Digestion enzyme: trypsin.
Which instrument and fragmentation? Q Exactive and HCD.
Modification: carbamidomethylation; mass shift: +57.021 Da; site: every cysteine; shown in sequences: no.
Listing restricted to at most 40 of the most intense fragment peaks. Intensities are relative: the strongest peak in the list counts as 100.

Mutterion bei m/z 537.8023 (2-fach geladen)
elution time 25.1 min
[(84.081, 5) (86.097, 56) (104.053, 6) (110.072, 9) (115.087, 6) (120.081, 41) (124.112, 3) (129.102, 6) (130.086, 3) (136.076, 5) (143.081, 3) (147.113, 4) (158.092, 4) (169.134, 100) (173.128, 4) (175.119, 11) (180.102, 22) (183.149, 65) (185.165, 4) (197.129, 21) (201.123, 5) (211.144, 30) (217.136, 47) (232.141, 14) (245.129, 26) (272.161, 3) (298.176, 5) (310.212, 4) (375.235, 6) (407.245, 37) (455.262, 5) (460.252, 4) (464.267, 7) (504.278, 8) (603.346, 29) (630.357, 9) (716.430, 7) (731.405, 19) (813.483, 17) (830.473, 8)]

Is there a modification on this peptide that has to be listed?
No, nothing to report.

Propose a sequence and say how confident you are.
1) FPVTGLVEGR | secure, 99%

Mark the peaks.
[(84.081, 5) [?] (86.097, 56) [imm L/I] (104.053, 6) [?] (110.072, 9) [?] (115.087, 6) [?] (120.081, 41) [imm F] (124.112, 3) [?] (129.102, 6) [?] (130.086, 3) [?] (136.076, 5) [?] (143.081, 3) [?] (147.113, 4) [?] (158.092, 4) [y1-17] (169.134, 100) [?] (173.128, 4) [?] (175.119, 11) [y1] (180.102, 22) [?] (183.149, 65) [?] (185.165, 4) [?] (197.129, 21) [?] (201.123, 5) [?] (211.144, 30) [?] (217.136, 47) [a2] (232.141, 14) [y2] (245.129, 26) [b2] (272.161, 3) [internal TGL] (298.176, 5) [internal PVT] (310.212, 4) [?] (375.235, 6) [?] (407.245, 37) [?] (455.262, 5) [y9-18^2] (460.252, 4) [y4] (464.267, 7) [y9^2] (504.278, 8) [?] (603.346, 29) [?] (630.357, 9) [y6] (716.430, 7) [?] (731.405, 19) [y7] (813.483, 17) [?] (830.473, 8) [y8]]

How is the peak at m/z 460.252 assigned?
The m/z 460.252 peak is y4, meaning the last 4 residues (VEGR), charge 1+.